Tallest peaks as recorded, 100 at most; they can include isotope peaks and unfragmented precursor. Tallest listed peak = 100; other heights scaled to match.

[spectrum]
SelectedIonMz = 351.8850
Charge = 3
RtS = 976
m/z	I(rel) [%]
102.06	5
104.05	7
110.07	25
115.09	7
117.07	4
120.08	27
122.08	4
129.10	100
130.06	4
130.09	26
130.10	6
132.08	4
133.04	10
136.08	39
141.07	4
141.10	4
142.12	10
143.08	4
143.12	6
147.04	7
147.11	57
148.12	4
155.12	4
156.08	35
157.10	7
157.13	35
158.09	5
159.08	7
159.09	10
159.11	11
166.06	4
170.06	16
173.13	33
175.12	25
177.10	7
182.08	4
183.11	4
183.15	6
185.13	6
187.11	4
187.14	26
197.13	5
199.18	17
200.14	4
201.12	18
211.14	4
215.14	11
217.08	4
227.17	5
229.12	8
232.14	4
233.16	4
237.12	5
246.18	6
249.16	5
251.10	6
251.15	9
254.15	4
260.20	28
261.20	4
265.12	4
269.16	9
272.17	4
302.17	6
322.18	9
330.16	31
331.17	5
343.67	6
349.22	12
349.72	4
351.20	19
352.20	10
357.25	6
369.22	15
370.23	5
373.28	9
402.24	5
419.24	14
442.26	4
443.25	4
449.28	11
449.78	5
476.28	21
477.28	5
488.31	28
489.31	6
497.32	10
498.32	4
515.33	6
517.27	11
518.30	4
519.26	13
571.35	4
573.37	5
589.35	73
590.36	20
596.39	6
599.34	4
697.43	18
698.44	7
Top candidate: GVTVTVKPPR
Confidence in the match: very high, 99%
Elemental formula: C47H84N14O13
Theoretical neutral mass: 1052.6342 Da
Precursor mass error: -1.0 ppm
Share of listed intensity explained: 20%
Bond coverage: 7 of 9
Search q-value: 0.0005
Taxon: Arabidopsis thaliana
Residues the ladder does not order: G1-V2, T3-V4
Peak labels:
129.10 a2
130.10 a2 iso1
157.10 b2
158.09 y1-NH3
175.12 y1
249.16 y4++
272.17 y2
349.22 y6++
349.72 y6++ iso1
369.22 y3
370.23 y3 iso1
449.28 y8++
449.78 y8++ iso1
497.32 y4
596.39 y5
697.43 y6
698.44 y6 iso1

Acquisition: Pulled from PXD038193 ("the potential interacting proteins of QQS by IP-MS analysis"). Sample source (organism): Arabidopsis thaliana. Conditions of this sample: material: anthers; time: flower stage 12-15; genotype: QQS overexpression (35S:QQS-Flag); extract: anti-FLAG immunoprecipitation. The proteins had been digested by trypsin. MS2 spectra: HCD, acquired on LTQ.